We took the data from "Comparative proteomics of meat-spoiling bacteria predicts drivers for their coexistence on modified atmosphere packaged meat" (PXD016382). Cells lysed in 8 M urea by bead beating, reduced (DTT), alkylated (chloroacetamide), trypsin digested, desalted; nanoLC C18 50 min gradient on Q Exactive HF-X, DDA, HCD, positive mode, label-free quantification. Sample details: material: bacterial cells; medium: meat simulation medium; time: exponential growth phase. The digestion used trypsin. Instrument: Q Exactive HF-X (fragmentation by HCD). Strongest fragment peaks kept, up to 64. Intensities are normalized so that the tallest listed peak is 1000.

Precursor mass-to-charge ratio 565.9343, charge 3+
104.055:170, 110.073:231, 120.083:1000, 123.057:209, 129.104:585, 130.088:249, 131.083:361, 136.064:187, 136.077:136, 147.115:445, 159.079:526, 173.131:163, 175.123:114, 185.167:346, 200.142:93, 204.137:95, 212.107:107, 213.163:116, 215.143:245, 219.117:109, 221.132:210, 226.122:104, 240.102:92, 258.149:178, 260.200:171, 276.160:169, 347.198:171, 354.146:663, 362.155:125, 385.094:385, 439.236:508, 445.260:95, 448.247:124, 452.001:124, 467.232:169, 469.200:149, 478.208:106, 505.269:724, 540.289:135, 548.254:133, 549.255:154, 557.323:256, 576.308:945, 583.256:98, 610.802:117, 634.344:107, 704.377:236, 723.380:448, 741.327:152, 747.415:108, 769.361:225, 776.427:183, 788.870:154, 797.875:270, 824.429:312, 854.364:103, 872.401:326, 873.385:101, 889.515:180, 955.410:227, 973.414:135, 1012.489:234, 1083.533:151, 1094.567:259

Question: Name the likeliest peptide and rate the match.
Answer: TGTTDHAGMTFAGTAEK (very high)

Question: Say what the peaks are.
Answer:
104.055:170 Imm-M, 110.073:231 Imm-H, 120.083:1000 Imm-F, 123.057:209 none, 129.104:585 y1-H2O, 130.088:249 y1-NH3, 131.083:361 a2, 136.064:187 none, 136.077:136 none, 147.115:445 y1, 159.079:526 b2, 173.131:163 none, 175.123:114 none, 185.167:346 none, 200.142:93 none, 204.137:95 none, 212.107:107 none, 213.163:116 none, 215.143:245 none, 219.117:109 int. FA, 221.132:210 none, 226.122:104 none, 240.102:92 none, 258.149:178 y2-H2O, 260.200:171 none, 276.160:169 y2, 347.198:171 y3, 354.146:663 int. TDH, 362.155:125 none, 385.094:385 none, 439.236:508 none, 445.260:95 none, 448.247:124 y4, 452.001:124 none, 467.232:169 none, 469.200:149 none, 478.208:106 b10-H2O++, 505.269:724 y5, 540.289:135 none, 548.254:133 none, 549.255:154 none, 557.323:256 none, 576.308:945 y6, 583.256:98 none, 610.802:117 y12++, 634.344:107 none, 704.377:236 none, 723.380:448 y7, 741.327:152 b8, 747.415:108 none, 769.361:225 y15++, 776.427:183 none, 788.870:154 y16-H2O++, 797.875:270 y16++, 824.429:312 y8, 854.364:103 b9-H2O, 872.401:326 none, 873.385:101 none, 889.515:180 none, 955.410:227 b10-H2O, 973.414:135 b10, 1012.489:234 y10, 1083.533:151 y11, 1094.567:259 none

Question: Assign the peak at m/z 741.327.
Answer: m/z 741.327 is b8: the first 8 residues (TGTTDHAG), charge 1+.